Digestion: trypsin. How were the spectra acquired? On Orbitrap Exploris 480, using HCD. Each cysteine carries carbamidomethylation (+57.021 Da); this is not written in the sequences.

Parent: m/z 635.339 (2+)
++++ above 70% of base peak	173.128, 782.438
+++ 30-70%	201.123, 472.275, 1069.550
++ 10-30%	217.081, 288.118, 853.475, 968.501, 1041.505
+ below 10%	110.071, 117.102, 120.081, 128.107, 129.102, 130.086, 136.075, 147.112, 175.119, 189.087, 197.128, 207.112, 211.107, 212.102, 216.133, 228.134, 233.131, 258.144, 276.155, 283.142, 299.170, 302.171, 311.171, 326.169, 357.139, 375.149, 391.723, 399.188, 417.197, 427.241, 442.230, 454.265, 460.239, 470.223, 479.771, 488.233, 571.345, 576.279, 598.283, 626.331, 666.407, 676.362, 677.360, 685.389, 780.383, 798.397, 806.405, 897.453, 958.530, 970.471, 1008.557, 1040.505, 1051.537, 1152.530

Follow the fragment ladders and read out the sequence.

For the precursor at m/z 635.339 in charge state 2+, the neutral mass is 1268.663 Da.

Here is the y series, read from the C-terminus and starting from water plus a proton (19.018):
y1 147.112: +128.094 = K
y2 276.155: +129.043 = E
y4 472.275: +196.120 = maybe P + V; order not shown
y5 571.345: +99.070 = V
y6 685.389: +114.044 = N
y7 782.438: +97.049 = P
y8 853.475: +71.037 = A
y9 968.501: +115.026 = D
y10 1069.550: +101.049 = T
End of the y ladder to MH+: 200.12 = maybe L/I + S, or T + V; order not shown

Here is the b series, read from the N-terminus and starting from a proton (1.007):
b2 201.123: +200.116 = maybe L/I + S, or T + V; order not shown
b3 302.171: +101.048 = T
b4 417.197: +115.026 = D
b5 488.233: +71.036 = A
b? 798.397: +310.164 = an open gap

From these steps alone: {200.116}TDAPNV{196.120}EK.

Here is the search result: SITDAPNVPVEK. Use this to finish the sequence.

Gap 200.116 -> SI (200.116)
Gap 196.120 -> PV (196.121)
Total: 1268.661 Da calculated, 1268.663 Da from the precursor.

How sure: high, 99%
Labelled peaks: 129.102 (y1-H2O); 130.086 (y1-NH3); 147.112 (y1); 173.128 (a2); 189.087 (TD-CO internal); 197.128 (VP internal); 201.123 (b2); 212.102 (PN internal); 217.081 (TD internal); 258.144 (y2-H2O); 276.155 (y2); 283.142 (APN internal); 288.118 (TDA internal); 302.171 (b3); 311.171 (PNV internal); 326.169 (PVE internal); 391.723 (y7++); 399.188 (b4-H2O); 417.197 (b4); 427.241 (y8++); 454.265 (y4-H2O); 460.239 (a5); 470.223 (b5-H2O); 472.275 (y4); 488.233 (b5); 571.345 (y5); 626.331 (prec-H2O++); 685.389 (y6); 780.383 (b8-H2O); 782.438 (y7); 798.397 (b8); 853.475 (y8); 968.501 (y9); 1051.537 (y10-H2O); 1069.550 (y10)